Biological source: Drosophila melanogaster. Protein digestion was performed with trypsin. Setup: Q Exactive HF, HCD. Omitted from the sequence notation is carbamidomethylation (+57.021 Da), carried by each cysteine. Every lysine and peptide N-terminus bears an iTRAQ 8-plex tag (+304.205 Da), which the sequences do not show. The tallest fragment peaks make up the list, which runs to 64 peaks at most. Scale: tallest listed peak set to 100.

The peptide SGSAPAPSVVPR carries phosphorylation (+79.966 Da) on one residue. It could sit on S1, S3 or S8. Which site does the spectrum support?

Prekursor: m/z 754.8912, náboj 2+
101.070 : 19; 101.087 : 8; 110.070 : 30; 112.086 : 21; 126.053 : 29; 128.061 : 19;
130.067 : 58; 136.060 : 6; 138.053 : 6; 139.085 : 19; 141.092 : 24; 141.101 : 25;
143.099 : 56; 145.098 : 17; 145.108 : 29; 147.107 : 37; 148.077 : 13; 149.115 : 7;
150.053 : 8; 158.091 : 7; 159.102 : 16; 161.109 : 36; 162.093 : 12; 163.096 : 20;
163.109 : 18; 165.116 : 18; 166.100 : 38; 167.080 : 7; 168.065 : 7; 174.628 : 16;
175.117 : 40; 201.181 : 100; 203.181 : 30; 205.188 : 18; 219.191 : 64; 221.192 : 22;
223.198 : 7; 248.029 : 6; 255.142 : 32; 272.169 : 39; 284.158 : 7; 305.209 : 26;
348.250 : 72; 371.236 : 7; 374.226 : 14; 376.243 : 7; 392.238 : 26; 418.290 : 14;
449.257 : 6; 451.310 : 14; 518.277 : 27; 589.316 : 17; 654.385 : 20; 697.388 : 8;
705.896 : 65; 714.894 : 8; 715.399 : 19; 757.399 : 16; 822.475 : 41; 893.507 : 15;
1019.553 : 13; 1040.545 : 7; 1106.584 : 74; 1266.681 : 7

site: S3 | peptide: SGS[+79.9663]APAPSVVPR. Ion(s) b1 at 392.238 and b2 at 449.257: match for S3, no match for S1. S3, not S8, is consistent with y6 at 654.385, y8 at 822.475 and y9 at 893.507.

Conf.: 99%
Explained peaks: p-H3PO4²⁺ = 705.896 | y8 = 822.475 | y1 = 175.117 | y2 = 272.169 | y2-NH3 = 255.142 | b3-H3PO4 = 518.277 | b1 = 392.238 | whole tag = 305.209 | immonium R-NH3 = 112.086 | y6 = 654.385 | b4-H3PO4 = 589.316 | b6-H3PO4 = 757.399 | y9 = 893.507 | y11-H3PO4 = 1019.553 | b9-H3PO4 = 1040.545 | int(PSV) = 284.158 | y1-NH3 = 158.091 | y3 = 371.236 | b2 = 449.257